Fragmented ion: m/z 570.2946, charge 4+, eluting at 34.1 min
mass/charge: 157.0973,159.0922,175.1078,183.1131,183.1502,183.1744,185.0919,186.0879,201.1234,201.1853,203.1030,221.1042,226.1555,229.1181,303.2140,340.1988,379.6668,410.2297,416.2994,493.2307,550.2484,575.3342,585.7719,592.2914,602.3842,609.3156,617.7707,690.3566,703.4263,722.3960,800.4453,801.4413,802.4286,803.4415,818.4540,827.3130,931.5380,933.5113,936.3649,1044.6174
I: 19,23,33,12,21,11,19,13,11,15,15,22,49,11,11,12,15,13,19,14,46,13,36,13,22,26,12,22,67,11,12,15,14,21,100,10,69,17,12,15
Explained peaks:
| m/z | ion |
|---|---|
| 303.2140 | y2 +RK |
| 416.2994 | y3 +I |
| 602.3842 | y4 +W |
| 703.4263 | y5 +T |
| 818.4540 | y6 +D |
| 931.5380 | y7 +L |
| 1044.6174 | y8 +L |
| 936.3649 | b9 |
| 617.7707 | b12++ +INA |
| 800.4453 | y6-H2O |
| 186.0879 | NA internal |
| 201.1234 | LD-CO internal |
| 229.1181 | LD internal |
| 159.0922 | immonium W |
Leading candidate: MGNTRM(+15.99)N(+0.98)GGINALLDTWIRK (weak, 45%) / M(+15.99)GNTRMN(+0.98)GGINALLDTWIRK (very weak, 35%) / M(+15.99)GN(+0.98)TRMNGGINALLDTWIRK (very weak, 5%)
Localization is not certain.
Precursor neutral mass: 2277.149 Da

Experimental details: Species sampled: Nitrospira moscoviensis. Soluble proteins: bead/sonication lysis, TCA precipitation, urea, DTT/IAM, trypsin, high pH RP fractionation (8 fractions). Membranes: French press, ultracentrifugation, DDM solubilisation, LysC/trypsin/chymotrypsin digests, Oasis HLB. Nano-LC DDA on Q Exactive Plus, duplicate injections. Sample conditions: strain: M-1; genome: NZ_CP011801.1; material: cells; medium: NOB mineral salts medium with nitrite; setting: membrane bioreactor, steady state; extract: membrane protein fraction (DDM solubilised). The proteins were cleaved with trypsin.